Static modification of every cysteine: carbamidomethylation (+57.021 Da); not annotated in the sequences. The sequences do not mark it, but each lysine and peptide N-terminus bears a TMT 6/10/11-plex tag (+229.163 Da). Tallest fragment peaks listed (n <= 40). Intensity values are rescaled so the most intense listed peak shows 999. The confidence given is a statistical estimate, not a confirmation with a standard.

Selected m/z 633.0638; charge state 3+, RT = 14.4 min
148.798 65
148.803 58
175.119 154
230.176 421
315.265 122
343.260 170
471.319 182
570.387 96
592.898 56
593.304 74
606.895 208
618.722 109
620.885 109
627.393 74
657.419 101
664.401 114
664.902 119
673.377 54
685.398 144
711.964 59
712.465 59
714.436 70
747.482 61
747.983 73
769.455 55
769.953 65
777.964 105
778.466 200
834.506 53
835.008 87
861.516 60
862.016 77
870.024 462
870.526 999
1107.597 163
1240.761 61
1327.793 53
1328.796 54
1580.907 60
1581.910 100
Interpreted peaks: y_1 +R 175.119 | y_6 685.398 | y_9 +PTK 1240.761 | y_9 2+ 620.885 | y_10 +S 1327.793 | y_10 2+ 664.401 | y_12 2+ +QV 777.964 | b_1 +I 343.260 | b_2 +Q 471.319 | b_3 +V 570.387 | b_4 +S 657.419 | b_7 2+ +PTK 606.895 | b_9 2+ +PL 711.964 | b_10 2+ +A 747.482 | b_12 2+ +TQ 862.016 | y_12-NH3 2+ 769.455 | a_1 315.265 | prec-NH3 3+ 627.393 | y_10 2+ iso1 664.902 | b_9 2+ iso1 712.465 | b_10 2+ iso1 747.983 | y_12-NH3 2+ iso1 769.953 | y_10 iso1 1328.796
First choice: IQVSPTKPLATQR (very high, 99%)
Elemental formula: C79[13C]8H151N21[15N]2O23 | Theoretical neutral mass: 1896.1562 Da | Precursor error: +7.0 ppm | Bonds covered: 8 of 12 | From protein: NADP-dependent malic enzyme (maeB, P76558) | Position in protein: 21-33 | Species: Escherichia coli | Neutral mass: 1896.170 Da | Order not shown by the fragments: P5-K7, P8-L9, T11-Q12

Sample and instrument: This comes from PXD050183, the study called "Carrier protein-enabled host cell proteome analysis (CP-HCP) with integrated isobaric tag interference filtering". Species: Escherichia coli. Sample conditions: strain: DH5-alpha; material: cell lysate digest; medium: LB broth. Enzyme used for proteolysis: trypsin. Mass spectrometer: Orbitrap Fusion. Fragmentation method: HCD.